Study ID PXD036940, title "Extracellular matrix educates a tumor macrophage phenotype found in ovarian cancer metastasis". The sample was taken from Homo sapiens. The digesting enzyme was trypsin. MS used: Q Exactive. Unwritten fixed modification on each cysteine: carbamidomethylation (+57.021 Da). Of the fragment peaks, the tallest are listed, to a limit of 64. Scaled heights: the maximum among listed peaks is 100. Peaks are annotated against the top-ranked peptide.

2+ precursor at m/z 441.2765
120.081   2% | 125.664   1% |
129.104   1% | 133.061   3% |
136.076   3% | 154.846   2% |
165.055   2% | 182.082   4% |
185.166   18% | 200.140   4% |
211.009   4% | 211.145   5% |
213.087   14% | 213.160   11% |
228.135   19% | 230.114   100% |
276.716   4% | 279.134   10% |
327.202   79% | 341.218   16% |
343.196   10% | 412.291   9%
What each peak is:
| m/z | ion |
|---|---|
| 133.06 | y1 +N |
| 230.11 | y2 +P |
| 343.20 | y3 +L |
| 213.16 | b2 +VL |
| 327.20 | b3 +N |
| 213.09 | y2-NH3 |
| 185.17 | a2 |
| 200.14 | int(LN-CO) |
| 211.15 | int(LP) |
| 228.14 | int(LN) |
| 341.22 | int(LNL) |
Peptide: VLNLVLPN
Posterior probability: 95%
Modifications: none | Formula: C41H72N10O11 | Monoisotopic mass: 880.5382 Da | Bonds covered: 5 of 7 | Observed mass: 880.538 Da | Termini: one end was not made by the enzyme | Residues the ladder does not order: V1-L2, L4-V5